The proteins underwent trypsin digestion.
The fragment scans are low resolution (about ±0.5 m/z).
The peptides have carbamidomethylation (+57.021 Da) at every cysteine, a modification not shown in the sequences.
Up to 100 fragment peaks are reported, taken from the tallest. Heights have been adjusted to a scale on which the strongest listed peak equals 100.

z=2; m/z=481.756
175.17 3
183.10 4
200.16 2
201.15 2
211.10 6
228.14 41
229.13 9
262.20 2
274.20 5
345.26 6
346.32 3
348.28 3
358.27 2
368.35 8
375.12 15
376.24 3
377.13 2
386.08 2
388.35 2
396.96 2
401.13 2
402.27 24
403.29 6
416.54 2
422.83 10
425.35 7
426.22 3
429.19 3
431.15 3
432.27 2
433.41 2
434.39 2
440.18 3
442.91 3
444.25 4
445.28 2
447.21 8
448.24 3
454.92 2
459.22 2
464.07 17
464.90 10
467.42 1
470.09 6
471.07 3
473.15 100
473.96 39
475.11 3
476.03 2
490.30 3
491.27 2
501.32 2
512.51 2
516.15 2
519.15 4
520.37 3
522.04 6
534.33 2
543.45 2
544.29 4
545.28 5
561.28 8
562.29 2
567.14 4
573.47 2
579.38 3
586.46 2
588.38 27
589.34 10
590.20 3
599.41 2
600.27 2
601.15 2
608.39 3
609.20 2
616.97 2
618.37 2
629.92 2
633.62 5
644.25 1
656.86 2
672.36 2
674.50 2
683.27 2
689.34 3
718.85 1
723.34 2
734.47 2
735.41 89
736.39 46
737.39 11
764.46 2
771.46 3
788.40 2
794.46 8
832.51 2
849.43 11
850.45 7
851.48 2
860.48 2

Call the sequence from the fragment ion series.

The precursor m/z of 481.756 at charge 2+ translates to a neutral mass of 961.497 Da.

y ladder as read from the C-terminus, with water plus a proton (19.018) as the base:
y1 175.17: +156.15 = R
y2 274.20: +99.03 = V
y3 345.26: +71.06 = A
y4 402.27: +57.01 = G
y? 588.38: +186.11 = a gap that fits W, or A + D, or E + G, or S + V (order open)
y? 735.41: +147.03 = F
y? 849.43: +114.02 = N
Step from the last y ion to MH+: 113.07 = L/I

From the N-terminus, the b series, with one proton (1.007) as its origin:
b2 228.14: +227.13 = a gap that fits A + R, or K/Q + V, or L/I + N (order open)
b3 375.12: +146.98 = F
b4 490.30: +115.18 = D
b5 561.28: +70.98 = A
b6 618.37: +57.09 = G
b7 689.34: +70.97 = A
b8 788.40: +99.06 = V
Subtract the last b ion from the whole peptide (MH+, less water): 156.09 = R

The peptide matched here is INFDAGAVR; its mass is calculated as 961.498 Da. Note that the steps do not separate L from I.

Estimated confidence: 0.99
Assignments: 175.17 -> y1, 274.20 -> y2, 345.26 -> y3, 402.27 -> y4, 588.38 -> y6, 735.41 -> y7, 849.43 -> y8, 228.14 -> b2, 375.12 -> b3, 490.30 -> b4, 561.28 -> b5, 618.37 -> b6, 689.34 -> b7, 788.40 -> b8, 211.10 -> b2-NH3, 544.29 -> b5-NH3, 672.36 -> b7-NH3, 771.46 -> b8-NH3, 376.24 -> b3 M+1, 403.29 -> y4 M+1, 562.29 -> b5 M+1, 589.34 -> y6 M+1, 736.39 -> y7 M+1, 850.45 -> y8 M+1